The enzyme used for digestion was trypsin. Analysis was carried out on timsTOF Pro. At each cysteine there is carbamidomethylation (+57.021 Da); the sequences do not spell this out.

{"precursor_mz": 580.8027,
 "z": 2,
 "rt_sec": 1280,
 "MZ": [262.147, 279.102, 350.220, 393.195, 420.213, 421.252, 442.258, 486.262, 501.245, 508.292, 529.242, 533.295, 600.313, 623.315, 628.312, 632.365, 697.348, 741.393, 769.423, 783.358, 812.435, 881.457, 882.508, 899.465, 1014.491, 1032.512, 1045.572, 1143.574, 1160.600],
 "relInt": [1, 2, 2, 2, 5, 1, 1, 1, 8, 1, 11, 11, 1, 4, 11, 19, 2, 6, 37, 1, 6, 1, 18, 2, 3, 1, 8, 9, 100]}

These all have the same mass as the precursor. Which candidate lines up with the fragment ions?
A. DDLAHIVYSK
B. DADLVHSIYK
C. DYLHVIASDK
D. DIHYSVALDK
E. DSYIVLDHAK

Choose C, DYLHVIASDK.

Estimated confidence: almost certain, 99%
Peak annotations: 420.213 = y4, 533.295 = y5, 632.365 = y6, 769.423 = y7, 882.508 = y8, 1045.572 = y9, 279.102 = b2, 529.242 = b4, 628.312 = b5, 741.393 = b6, 812.435 = b7, 899.465 = b8, 1014.491 = b9, 881.457 = b8-H2O, 501.245 = a4, 600.313 = a5, 1160.600 = parent, 350.220 = internal LHV